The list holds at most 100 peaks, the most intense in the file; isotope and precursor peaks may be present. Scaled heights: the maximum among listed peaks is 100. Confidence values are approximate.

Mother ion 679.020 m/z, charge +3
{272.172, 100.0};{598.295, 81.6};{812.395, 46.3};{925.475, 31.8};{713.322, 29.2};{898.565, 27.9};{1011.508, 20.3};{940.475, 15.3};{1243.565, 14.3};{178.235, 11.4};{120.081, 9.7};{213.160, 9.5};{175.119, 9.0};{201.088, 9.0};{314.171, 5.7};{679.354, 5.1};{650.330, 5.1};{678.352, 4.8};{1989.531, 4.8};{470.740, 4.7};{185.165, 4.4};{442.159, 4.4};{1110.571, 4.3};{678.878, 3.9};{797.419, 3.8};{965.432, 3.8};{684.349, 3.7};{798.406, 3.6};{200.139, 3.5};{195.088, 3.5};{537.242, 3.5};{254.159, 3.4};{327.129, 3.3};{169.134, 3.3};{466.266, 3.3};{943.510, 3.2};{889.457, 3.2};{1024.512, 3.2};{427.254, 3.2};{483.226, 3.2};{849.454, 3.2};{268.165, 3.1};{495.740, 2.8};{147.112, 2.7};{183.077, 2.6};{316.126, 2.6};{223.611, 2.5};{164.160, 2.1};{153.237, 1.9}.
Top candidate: EALLGEAQAGAVIVDPNDPR (prob. 99%)
Mods: none | Calculated monoisotopic mass: 2034.0382 Da | Intensity explained: 72% | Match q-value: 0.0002 | Neutral mass: 2034.038 Da | Stretches of unproven order: E1-A2, G5-A7, Q8-G10, P16-D18
Ion assignments: 175.119 is y1 | 183.077 is b2-H2O | 185.165 is int(VI-CO) | 201.088 is b2 | 213.160 is int(VI) | 272.172 is y2 | 314.171 is b3 | 327.129 is int(DPN) | 427.254 is b4 | 442.159 is int(DPND) | 466.266 is b5-H2O | 483.226 is y4-H2O | 598.295 is y5 | 684.349 is b7 | 713.322 is y6 | 812.395 is y7 | 925.475 is y8 | 940.475 is b10 | 1011.508 is b11 | 1110.571 is b12

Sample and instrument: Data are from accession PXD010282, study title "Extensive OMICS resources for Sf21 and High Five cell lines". The study covers Spodoptera frugiperda and Trichoplusia ni. Recorded for this sample: strain: High Five; material: cells; extract: tryptic peptides, high pH reversed-phase prefractionated; method: MaxQuant Andromeda peak list, HCD FTMS. Digested with trypsin. The software merged each recognised isotope cluster into one peak at charge 1.